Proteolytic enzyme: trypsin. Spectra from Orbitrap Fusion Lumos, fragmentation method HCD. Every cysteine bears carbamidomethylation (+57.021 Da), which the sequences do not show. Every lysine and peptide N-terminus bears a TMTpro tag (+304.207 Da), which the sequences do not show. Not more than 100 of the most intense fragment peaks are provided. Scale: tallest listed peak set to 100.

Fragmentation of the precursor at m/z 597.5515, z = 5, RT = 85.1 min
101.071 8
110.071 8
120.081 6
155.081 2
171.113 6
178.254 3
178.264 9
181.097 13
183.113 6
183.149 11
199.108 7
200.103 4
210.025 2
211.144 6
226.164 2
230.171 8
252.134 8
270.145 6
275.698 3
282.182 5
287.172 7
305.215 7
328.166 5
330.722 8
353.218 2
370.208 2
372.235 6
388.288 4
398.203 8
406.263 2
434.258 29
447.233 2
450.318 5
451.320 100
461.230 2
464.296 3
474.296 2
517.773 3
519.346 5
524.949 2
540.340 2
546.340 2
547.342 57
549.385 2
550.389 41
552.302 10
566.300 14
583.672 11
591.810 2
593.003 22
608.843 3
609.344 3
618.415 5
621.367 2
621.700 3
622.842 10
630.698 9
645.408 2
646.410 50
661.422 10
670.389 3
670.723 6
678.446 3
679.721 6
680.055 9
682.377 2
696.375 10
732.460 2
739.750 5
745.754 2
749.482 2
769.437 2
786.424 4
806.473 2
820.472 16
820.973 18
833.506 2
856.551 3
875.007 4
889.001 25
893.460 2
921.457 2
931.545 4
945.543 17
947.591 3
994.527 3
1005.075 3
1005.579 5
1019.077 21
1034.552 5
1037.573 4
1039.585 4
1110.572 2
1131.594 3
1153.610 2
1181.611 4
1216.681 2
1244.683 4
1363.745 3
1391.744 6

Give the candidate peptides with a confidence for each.
ELVPIAAQLDREHLFPTAQVK, high

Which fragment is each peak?
101.071: imm. Q, 110.071: imm. H, 120.081: imm. F, 171.113: internal PT-CO, 181.097: internal PT-H2O, 183.149: internal PI-CO, 199.108: internal PT, 200.103: internal AQ, 211.144: internal PI, 226.164: y1(2+), 252.134: internal PTA-H2O, 270.145: internal PTA, 275.698: y2(2+), 282.182: internal PIA, 305.215: whole tag, 353.218: internal PIAA, 398.203: internal PTAQ, 406.263: a1, 434.258: b1, 451.320: y1, 474.296: y6(2+), 519.346: a2, 547.342: b2, 550.389: y2, 593.003: b13(3+), 618.415: a3, 630.698: b14(3+), 646.410: b3, 661.422: y3-NH3, 678.446: y3, 679.721: b15(3+), 680.055: b15(3+) M+1, 732.460: y4-NH3, 745.754: b17(3+), 749.482: y4, 769.437: b18(3+), 806.473: y11-H2O(2+), 820.472: b12(2+), 820.973: b12(2+) M+1, 833.506: y5-NH3, 856.551: b5, 889.001: b13(2+), 945.543: b14(2+), 947.591: y6, 1019.077: b15(2+)

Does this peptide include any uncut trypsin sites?
1, on the C-terminal side of R11.

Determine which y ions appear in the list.
y1, y2, y3, y4 and y6.

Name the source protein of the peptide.
Short-chain specific acyl-CoA dehydrogenase, mitochondrial (Acads, Q07417), residues 52 to 72.

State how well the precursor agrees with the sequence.
The calculated m/z equals 597.5503; accordingly, the error equals +2.0 ppm.